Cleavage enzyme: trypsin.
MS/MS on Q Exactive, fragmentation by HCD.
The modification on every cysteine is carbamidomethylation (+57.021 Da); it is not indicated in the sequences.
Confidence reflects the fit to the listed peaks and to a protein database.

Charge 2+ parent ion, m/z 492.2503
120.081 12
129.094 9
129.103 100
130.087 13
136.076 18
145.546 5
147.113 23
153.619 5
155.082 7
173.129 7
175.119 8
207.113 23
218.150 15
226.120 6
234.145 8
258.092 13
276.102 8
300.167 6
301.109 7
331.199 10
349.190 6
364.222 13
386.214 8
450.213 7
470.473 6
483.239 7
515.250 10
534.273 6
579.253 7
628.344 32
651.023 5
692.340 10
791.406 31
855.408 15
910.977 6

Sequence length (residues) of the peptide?
The peptide is 8 residues long.

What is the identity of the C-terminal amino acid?
Arginine, written R.

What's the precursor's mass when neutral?
Take the m/z, subtract 1.00728, multiply what remains by 2, and you get 982.486 Da.

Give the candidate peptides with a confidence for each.
KYIEM(ox)GAR
Estimated confidence: 99%

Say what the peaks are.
[(628.34, "y6-CH4SO"), (791.41, "y7-CH4SO"), (136.08, "Y immonium"), (855.41, "y7"), (692.34, "y6"), (175.12, "y1"), (386.21, "y4-CH4SO"), (450.21, "y4"), (579.25, "y5")]

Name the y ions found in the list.
y1, y4, y5, y6 and y7.

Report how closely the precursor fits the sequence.
Computed m/z 492.2526, giving -4.6 ppm error.

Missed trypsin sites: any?
The count is 1, after K1.

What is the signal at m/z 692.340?
It is y6 at m/z 692.340: the last 6 residues (IEMGAR), charge 1+.